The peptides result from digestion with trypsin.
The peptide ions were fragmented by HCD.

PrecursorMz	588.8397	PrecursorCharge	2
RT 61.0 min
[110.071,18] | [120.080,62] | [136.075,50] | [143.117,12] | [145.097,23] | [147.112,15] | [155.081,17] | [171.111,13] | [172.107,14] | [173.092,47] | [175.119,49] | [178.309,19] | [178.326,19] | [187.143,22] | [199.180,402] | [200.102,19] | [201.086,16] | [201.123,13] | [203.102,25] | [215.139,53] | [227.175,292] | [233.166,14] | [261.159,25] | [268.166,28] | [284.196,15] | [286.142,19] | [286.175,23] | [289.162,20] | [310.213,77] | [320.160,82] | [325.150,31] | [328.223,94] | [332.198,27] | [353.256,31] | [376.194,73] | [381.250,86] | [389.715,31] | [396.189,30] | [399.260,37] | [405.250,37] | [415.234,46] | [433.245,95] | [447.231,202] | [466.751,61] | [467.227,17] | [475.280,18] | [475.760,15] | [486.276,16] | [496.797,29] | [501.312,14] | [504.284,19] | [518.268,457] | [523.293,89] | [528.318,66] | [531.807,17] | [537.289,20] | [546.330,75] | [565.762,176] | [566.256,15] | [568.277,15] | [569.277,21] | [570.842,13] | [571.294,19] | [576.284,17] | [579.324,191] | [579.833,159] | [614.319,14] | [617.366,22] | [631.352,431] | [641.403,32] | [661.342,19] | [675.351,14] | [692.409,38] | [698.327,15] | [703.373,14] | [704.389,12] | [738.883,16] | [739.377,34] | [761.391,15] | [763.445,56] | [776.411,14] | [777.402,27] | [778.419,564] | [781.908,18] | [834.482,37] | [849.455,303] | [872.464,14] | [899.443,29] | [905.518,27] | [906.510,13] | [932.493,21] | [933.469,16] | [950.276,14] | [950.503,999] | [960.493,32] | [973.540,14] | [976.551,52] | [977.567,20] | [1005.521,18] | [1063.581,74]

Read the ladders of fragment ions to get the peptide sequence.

The precursor appears at m/z 588.8397 with charge 2+; its neutral mass is 1175.665 Da.

y series, read from the C-terminus, starting from water plus a proton (19.018):
y1 175.119: +156.101 = R
y2 289.162: +114.043 = N
y3 376.194: +87.032 = S
y4 447.231: +71.037 = A
y5 518.268: +71.037 = A
y6 631.352: +113.084 = L/I
y7 778.419: +147.067 = F
y8 849.455: +71.036 = A
y9 950.503: +101.048 = T
y10 1063.581: +113.078 = L/I
What is left from the last y ion to MH+: 113.09 = L/I

Reading the b ions from the N-terminus, with a proton (1.007) as the start:
b2 227.175: +226.168 = perhaps L/I + L/I
b3 328.223: +101.048 = T
b4 399.260: +71.037 = A
b5 546.330: +147.070 = F

The peptide in the match is ILTAFIAASNR, at 1175.666 Da by calculation. Telling L from I takes more than these masses.

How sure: high, 99%
What each peak is: 120.080 = Imm-F; 145.097 = int. TA-CO; 155.081 = int. TA-H2O; 173.092 = int. TA; 175.119 = y1; 187.143 = int. LT-CO; 199.180 = a2; 215.139 = int. LT; 227.175 = b2; 233.166 = int. FI-CO; 261.159 = int. FI; 268.166 = int. LTA-H2O; 286.175 = int. LTA; 289.162 = y2; 310.213 = b3-H2O; 320.160 = int. TAF; 328.223 = b3; 332.198 = int. AFI; 376.194 = y3; 381.250 = b4-H2O; 389.715 = y7(2+); 399.260 = b4; 433.245 = int. LTAF; 447.231 = y4; 466.751 = y9-H2O(2+); 475.760 = y9(2+); 518.268 = y5; 523.293 = y10-H2O(2+); 528.318 = b5-H2O; 546.330 = b5; 579.833 = p-H2O(2+); 631.352 = y6; 641.403 = b6-H2O; 761.391 = y7-NH3; 778.419 = y7; 849.455 = y8; 932.493 = y9-H2O; 950.503 = y9; 1063.581 = y10